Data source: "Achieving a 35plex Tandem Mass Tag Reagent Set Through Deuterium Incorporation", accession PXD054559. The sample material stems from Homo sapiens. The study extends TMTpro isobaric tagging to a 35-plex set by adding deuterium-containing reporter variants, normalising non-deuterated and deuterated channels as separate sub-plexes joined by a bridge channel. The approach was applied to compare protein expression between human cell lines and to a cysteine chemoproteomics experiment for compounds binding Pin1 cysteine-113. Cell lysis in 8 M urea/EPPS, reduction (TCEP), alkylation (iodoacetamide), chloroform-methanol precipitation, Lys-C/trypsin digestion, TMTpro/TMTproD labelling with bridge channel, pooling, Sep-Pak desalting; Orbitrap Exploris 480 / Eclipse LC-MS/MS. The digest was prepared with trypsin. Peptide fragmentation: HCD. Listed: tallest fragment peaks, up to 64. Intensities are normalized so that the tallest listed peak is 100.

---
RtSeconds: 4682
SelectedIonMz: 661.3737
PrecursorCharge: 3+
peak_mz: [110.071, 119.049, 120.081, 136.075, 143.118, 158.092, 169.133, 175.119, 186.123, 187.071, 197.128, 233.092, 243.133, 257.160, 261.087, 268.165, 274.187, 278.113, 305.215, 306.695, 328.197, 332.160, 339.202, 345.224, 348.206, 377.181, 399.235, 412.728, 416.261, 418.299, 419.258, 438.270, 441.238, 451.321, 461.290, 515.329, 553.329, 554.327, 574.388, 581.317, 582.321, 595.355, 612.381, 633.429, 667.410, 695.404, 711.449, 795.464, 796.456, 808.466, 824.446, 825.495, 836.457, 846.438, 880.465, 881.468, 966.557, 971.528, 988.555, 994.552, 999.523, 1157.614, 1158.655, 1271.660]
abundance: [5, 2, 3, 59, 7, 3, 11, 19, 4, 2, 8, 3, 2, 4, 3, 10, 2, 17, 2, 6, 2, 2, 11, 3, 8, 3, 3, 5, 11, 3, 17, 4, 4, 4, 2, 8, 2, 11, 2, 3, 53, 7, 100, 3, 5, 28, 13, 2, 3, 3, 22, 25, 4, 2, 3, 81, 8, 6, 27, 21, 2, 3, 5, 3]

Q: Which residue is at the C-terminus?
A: Arginine, R.

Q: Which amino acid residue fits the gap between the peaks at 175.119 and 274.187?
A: Gap of 99.068 observed, consistent with residue mass 99.068 for valine (V).

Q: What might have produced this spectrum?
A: (+304.21)-NYLEGIYNVPVAAVR - 0.99

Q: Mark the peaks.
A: 136.08 immonium Y | 158.09 y1-17 | 169.13 internal VP-28 | 175.12 y1 | 187.07 internal EG | 197.13 internal VP | 243.13 internal LE | 257.16 y2-17 | 268.17 internal PVA | 274.19 y2 | 278.11 internal YN | 305.22 cleaved tag | 306.70 y6^2+ | 328.20 y3-17 | 339.20 internal PVAA | 345.22 y3 | 377.18 internal YNV | 399.24 y4-17 | 416.26 y4 | 419.26 b1 | 438.27 internal PVAAV | 515.33 y5 | 554.33 a2 | 582.32 b2 | 595.36 y6-17 | 612.38 y6 | 667.41 a3 | 695.40 b3 | 711.45 y7 | 796.46 a4 | 808.47 y8-17 | 824.45 b4 | 825.50 y8 | 881.47 b5 | 966.56 a6 | 971.53 y9-17 | 988.56 y9 | 994.55 b6 | 1157.61 b7 | 1158.66 y11 | 1271.66 b8